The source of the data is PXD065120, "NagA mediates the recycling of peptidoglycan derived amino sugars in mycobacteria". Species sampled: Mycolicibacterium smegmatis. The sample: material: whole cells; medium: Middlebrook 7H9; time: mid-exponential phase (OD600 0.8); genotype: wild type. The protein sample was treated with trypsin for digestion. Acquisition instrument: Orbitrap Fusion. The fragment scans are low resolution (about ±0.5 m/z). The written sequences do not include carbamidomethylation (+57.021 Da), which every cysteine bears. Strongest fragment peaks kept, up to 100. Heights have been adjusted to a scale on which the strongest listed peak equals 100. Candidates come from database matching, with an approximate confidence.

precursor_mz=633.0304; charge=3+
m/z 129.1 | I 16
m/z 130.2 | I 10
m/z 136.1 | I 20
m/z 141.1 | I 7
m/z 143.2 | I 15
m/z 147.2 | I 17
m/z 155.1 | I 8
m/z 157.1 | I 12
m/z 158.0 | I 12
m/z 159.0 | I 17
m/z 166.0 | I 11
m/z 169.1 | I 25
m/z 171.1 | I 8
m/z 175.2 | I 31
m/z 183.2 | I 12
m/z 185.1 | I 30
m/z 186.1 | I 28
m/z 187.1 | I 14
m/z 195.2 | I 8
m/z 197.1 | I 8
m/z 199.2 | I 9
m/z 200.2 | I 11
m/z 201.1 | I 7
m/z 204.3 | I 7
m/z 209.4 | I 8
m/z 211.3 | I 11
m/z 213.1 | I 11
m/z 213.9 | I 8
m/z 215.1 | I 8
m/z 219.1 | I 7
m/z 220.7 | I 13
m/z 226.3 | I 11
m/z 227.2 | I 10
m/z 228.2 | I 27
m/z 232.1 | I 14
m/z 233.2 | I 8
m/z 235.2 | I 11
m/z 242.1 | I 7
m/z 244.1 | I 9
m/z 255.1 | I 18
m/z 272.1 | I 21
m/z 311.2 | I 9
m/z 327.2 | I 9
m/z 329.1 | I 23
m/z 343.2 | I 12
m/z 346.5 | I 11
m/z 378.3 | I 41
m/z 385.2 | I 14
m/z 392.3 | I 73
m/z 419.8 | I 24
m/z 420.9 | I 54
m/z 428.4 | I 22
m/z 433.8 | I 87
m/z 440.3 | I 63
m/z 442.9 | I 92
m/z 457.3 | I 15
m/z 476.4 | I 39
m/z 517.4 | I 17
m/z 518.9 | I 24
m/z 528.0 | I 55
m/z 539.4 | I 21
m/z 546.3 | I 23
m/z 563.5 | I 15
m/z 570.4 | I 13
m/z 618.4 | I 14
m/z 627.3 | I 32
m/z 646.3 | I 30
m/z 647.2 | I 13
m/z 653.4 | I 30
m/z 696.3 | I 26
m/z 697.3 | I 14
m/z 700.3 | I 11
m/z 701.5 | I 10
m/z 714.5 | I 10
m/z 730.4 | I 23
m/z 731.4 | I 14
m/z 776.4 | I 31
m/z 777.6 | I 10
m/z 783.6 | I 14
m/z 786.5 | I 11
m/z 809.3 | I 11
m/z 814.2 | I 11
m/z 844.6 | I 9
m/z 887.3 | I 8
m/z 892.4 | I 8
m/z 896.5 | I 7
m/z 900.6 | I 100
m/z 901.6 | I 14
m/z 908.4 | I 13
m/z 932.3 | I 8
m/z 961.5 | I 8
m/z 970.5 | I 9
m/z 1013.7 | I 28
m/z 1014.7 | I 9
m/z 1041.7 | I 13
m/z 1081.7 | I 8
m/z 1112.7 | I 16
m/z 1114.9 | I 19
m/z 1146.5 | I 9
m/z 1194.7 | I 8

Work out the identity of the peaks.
{"y1 +R": 175.2, "y5": 546.3, "y7 +AL": 730.4, "y9 +GL": 900.6, "y10 +I": 1013.7, "b3++ +RLV": 185.1, "b6 +YGG": 646.3, "b7++ +H": 392.3, "b8++ +T": 442.9, "b10++ +IG": 528.0, "b15++": 776.4, "a1": 129.1, "a2": 242.1, "precursor-H2O+++": 627.3, "imm Y": 136.1, "b6 M+1": 647.2, "y7 M+1": 731.4, "y9 M+1": 901.6, "y10 M+1": 1014.7}

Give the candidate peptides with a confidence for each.
RLVYGGHTIGLALAQATR (firm, 99%)

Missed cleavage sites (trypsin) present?
Missed after R1; count 1.

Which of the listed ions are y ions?
y1, y5, y7, y9 and y10.